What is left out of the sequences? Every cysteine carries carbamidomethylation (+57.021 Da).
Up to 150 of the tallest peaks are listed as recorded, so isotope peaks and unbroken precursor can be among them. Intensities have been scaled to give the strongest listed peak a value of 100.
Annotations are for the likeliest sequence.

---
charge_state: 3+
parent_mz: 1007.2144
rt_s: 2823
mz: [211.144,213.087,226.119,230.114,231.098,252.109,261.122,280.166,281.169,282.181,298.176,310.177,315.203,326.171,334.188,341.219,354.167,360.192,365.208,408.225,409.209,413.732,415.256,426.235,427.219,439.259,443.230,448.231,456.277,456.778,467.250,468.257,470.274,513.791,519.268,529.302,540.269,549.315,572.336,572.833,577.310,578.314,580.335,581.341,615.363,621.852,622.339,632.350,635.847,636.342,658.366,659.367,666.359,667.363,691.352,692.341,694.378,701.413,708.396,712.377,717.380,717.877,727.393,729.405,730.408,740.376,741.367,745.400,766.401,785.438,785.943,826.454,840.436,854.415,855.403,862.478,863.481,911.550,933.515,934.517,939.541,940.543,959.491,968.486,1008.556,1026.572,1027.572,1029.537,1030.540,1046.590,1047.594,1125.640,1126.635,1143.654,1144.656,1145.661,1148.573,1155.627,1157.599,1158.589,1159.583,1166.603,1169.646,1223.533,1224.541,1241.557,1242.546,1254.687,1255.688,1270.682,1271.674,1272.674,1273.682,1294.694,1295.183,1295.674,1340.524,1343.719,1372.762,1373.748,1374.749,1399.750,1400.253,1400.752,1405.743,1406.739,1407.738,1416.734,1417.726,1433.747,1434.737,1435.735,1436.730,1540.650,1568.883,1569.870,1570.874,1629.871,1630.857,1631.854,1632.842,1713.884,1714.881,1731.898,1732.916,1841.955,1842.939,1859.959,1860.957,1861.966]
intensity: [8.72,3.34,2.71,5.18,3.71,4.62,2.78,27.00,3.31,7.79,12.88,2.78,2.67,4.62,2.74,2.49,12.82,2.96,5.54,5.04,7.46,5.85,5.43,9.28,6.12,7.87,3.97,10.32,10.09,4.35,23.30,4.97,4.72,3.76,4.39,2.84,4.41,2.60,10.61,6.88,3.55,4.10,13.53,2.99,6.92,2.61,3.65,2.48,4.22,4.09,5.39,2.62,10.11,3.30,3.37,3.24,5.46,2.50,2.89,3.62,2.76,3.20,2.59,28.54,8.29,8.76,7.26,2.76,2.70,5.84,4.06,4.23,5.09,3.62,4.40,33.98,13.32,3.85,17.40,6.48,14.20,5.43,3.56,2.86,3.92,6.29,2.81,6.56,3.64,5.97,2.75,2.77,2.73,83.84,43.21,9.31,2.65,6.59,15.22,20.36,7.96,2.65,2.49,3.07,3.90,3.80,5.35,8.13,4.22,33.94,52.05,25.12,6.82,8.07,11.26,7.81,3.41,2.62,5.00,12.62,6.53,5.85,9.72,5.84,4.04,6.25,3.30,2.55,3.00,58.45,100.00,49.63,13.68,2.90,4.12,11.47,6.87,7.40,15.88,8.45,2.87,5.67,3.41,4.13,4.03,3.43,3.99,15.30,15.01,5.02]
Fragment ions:
m/z 415.26: y4
m/z 529.30: y5 +N
m/z 666.36: y6 +H
m/z 862.48: y8 +PV
m/z 933.52: y9 +A
m/z 1046.59: y10 +L
m/z 1143.65: y11 +P
m/z 572.34: y11++
m/z 1372.76: y13 +TQ
m/z 1568.88: y15 +PV
m/z 1125.64: y11-H2O
m/z 1254.69: y12-NH3
m/z 354.17: b3-NH3
m/z 467.25: b4-NH3
m/z 580.34: b5-NH3
m/z 694.38: b6-H2O
m/z 1029.54: b9-H2O
m/z 1157.60: b10-H2O
m/z 1158.59: b10-NH3
m/z 1270.68: b11-H2O
m/z 1271.67: b11-NH3
m/z 635.85: b11-H2O++
m/z 1433.75: b12-H2O
m/z 1434.74: b12-NH3
m/z 717.38: b12-H2O++
m/z 766.40: b13-NH3++
m/z 1629.87: b14-H2O
m/z 1630.86: b14-NH3
m/z 1731.90: b15-NH3
m/z 1859.96: b16-NH3
m/z 1294.69: b23-NH3++
m/z 1399.75: b25-NH3++
m/z 230.11: a2
m/z 211.14: int. PL
m/z 213.09: int. N[+0.9840]P
m/z 226.12: int. QP
m/z 252.11: int. HN
m/z 261.12: int. YP
m/z 280.17: int. PVT-H2O
m/z 282.18: int. PLA
m/z 298.18: int. PVT
m/z 326.17: int. LN[+0.9840]P
m/z 334.19: int. PVH
m/z 360.19: int. YPV
m/z 426.24: int. PVTQ
m/z 427.22: int. LN[+0.9840]PT
m/z 439.26: int. LLN[+0.9840]P
m/z 448.23: int. PVHN
m/z 577.31: int. PTHQI
m/z 615.36: int. PLAPVH
m/z 658.37: int. PVHNPI
m/z 740.38: int. PTHQIY
m/z 281.17: int. PVT-H2O M+1
m/z 468.26: b4-NH3 M+1
m/z 572.83: y11++ M+1
m/z 581.34: b5-NH3 M+1
m/z 659.37: int. PVHNPI M+1
m/z 667.36: y6 M+1
m/z 717.88: b12-H2O++ M+1
m/z 863.48: y8 M+1
m/z 934.52: y9 M+1
m/z 1030.54: b9-H2O M+1
m/z 1047.59: y10 M+1
m/z 1126.64: y11-H2O M+1
m/z 1144.66: y11 M+1
m/z 1145.66: y11 M+2
m/z 1159.58: b10-NH3 M+1
m/z 1255.69: y12-NH3 M+1
m/z 1272.67: b11-NH3 M+1
m/z 1273.68: b11-NH3 M+2
m/z 1400.25: b25-NH3++ M+1
m/z 1400.75: b25-NH3++ M+2
m/z 1435.74: b12-NH3 M+1
m/z 1436.73: b12-NH3 M+2
m/z 1631.85: b14-NH3 M+1
m/z 1732.92: b15-NH3 M+1
m/z 1860.96: b16-NH3 M+1
m/z 1861.97: b16-NH3 M+2
Hits:
  QELLLN[+0.9840]PTHQIYPVTQPLAPVHNPISV	favoured, 80%
  QELLLNPTHQ[+0.9840]IYPVTQPLAPVHNPISV	outside chance, 5%
Organism: Homo sapiens

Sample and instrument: Source organism: Homo sapiens. Recorded for this sample: material: breast milk. Fragmented using HCD.